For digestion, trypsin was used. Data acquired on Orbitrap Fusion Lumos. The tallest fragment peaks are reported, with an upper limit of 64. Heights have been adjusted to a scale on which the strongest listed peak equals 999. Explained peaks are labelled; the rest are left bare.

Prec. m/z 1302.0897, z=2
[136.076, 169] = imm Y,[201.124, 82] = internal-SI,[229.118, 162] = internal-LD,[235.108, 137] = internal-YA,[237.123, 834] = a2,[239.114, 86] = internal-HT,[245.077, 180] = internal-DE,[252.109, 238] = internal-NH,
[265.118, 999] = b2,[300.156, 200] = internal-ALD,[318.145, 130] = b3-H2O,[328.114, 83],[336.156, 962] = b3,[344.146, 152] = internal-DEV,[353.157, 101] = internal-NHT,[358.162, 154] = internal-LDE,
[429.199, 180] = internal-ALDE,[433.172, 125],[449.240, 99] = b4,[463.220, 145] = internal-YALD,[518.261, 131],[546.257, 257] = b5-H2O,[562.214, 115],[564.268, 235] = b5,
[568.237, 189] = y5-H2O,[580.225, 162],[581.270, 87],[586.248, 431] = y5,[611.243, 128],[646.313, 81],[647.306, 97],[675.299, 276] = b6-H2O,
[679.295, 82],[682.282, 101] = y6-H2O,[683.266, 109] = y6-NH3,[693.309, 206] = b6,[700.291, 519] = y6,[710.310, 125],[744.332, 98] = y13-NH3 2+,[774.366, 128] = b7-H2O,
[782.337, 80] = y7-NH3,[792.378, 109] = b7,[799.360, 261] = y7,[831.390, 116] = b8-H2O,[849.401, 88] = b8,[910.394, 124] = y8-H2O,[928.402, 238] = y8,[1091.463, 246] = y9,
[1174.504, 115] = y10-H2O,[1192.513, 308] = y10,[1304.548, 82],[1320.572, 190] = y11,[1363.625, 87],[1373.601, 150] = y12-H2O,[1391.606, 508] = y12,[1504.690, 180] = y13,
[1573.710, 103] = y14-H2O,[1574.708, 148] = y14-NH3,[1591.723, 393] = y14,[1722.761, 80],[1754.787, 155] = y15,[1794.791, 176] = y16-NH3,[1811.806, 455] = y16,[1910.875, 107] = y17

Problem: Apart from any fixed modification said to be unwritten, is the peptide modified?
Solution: No modifications to list.

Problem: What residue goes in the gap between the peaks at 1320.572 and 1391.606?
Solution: The match is alanine (A): gap 71.034, residue mass 71.037.

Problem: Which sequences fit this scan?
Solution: TYALDEVGYSIAQTYEVNHTEEA
How sure: 99%

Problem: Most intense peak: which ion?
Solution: m/z 265.118 is b2: the first 2 residues (TY), charge 1+.

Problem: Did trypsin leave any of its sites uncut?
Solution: No missed cleavages.

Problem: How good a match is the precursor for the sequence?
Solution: We calculate m/z 1302.0928, so the error is -2.4 ppm.

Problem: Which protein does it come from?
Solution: MotA/TolQ/ExbB proton channel family protein (CLI71_07610, A0A0H5B5E1), residues 257 to 279; number of other genes with the same peptide: 1.